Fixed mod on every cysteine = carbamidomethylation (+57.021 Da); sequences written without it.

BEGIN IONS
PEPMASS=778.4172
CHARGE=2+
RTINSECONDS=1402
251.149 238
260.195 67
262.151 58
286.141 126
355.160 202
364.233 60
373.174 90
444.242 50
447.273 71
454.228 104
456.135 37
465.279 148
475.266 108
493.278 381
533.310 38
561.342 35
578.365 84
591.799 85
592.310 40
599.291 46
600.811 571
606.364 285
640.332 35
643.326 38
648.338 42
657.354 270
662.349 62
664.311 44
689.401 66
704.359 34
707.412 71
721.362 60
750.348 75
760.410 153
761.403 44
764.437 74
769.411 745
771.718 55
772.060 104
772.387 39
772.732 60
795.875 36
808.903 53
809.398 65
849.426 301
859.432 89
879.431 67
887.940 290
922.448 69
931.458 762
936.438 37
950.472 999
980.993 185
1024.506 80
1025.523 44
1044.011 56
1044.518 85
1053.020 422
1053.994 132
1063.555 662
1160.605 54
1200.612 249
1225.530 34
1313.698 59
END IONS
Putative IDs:
1. EILHLTAGCSVISR - very high, 99%
Modified residues: only the fixed ones
Theoretical neutral mass: 1554.8188 Da
Matched intensity: 55%
Bond coverage: 7 of 13
Protein: Asparagine--tRNA ligase (asnS, Q1DA04)
Position in protein: 64-77
Observed mass: 1554.820 Da
Stretches of unproven order: E1-I2, A7-G8, C9-I12, S13-R14
Marked peaks: 251.149: internal-LH, 262.151: y2, 364.233: internal-ILH, 465.279: a4, 475.266: b4-H2O, 493.278: b4, 578.365: a5, 600.811: y11 2+, 606.364: b5, 657.354: y12 2+, 689.401: b6-H2O, 707.412: b6, 721.362: y6, 769.411: prec-H2O 2+, 849.426: y8, 950.472: y9, 1063.555: y10, 1200.612: y11, 1313.698: y12
Likely interfering peptide: DLGSVSGTQVNDQRVDECLLK (3+, m/z 778.38): 260.195: y2, 286.141: b3, 373.174: b4, 533.310: y4, 662.349: y5, 1160.605: y9

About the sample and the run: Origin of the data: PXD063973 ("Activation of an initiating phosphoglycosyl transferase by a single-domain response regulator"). Organism of origin: Myxococcus xanthus DK 1622. Experimental condition: strain: DK1622 background; material: cells. For digestion, trypsin was used. How were the spectra acquired? On Orbitrap Exploris 480, using HCD.